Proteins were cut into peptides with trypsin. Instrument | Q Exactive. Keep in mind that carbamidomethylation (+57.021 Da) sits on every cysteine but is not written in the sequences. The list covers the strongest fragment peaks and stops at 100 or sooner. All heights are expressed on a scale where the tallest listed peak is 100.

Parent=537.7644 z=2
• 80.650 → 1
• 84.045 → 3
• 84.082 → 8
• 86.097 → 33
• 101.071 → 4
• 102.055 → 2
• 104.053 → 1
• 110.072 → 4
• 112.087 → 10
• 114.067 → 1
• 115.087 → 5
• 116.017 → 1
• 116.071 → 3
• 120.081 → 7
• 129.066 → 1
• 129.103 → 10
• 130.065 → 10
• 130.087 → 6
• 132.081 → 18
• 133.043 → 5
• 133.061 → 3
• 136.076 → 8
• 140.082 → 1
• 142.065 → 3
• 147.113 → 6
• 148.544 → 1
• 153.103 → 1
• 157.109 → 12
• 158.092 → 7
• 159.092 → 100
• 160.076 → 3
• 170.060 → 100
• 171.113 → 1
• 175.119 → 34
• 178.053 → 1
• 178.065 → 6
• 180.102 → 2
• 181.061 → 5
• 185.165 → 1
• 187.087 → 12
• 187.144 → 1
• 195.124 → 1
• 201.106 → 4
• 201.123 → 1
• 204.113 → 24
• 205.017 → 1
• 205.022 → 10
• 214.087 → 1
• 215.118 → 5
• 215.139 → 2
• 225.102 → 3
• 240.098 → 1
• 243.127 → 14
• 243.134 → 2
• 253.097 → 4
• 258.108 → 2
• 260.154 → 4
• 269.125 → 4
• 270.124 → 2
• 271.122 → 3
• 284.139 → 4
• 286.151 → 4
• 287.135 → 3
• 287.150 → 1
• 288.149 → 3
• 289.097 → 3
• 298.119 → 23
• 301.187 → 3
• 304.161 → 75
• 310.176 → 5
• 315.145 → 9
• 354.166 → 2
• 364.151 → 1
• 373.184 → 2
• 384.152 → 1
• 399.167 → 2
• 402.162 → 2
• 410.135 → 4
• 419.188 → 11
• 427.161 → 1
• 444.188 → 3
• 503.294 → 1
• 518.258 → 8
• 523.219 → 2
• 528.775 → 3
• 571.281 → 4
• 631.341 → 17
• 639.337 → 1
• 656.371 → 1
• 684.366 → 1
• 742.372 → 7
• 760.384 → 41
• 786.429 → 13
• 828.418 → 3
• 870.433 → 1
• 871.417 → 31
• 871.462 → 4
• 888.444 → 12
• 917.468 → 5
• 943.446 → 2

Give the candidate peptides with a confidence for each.
WQELVDER
Match probability: 0.99

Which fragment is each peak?
84.05 (imm(E-H2O)) | 86.10 (imm(L/I)) | 101.07 (imm(Q)) | 102.06 (imm(E)) | 112.09 (imm(R-NH3)) | 157.11 (y1-H2O+) | 158.09 (y1-NH3+) | 159.09 (imm(W)) | 175.12 (y1+) | 215.14 (int. EL-CO) | 240.10 (int. QE-H2O) | 243.13 (int. EL) | 258.11 (int. QE) | 286.15 (y2-H2O+) | 287.14 (y2-NH3+) | 287.15 (a2+) | 298.12 (b2-NH3+) | 304.16 (y2+) | 315.15 (b2+) | 402.16 (y3-NH3+) | 419.19 (y3+) | 427.16 (b3-NH3+) | 444.19 (b3+) | 518.26 (y4+) | 631.34 (y5+) | 742.37 (y6-H2O+) | 760.38 (y6+) | 870.43 (y7-H2O+) | 871.42 (y7-NH3+) | 888.44 (y7+)

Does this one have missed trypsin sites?
Zero.

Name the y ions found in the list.
y1, y2, y3, y4, y5, y6 and y7.

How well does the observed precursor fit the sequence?
The error is +0.1 ppm relative to the theoretical m/z of 537.7644.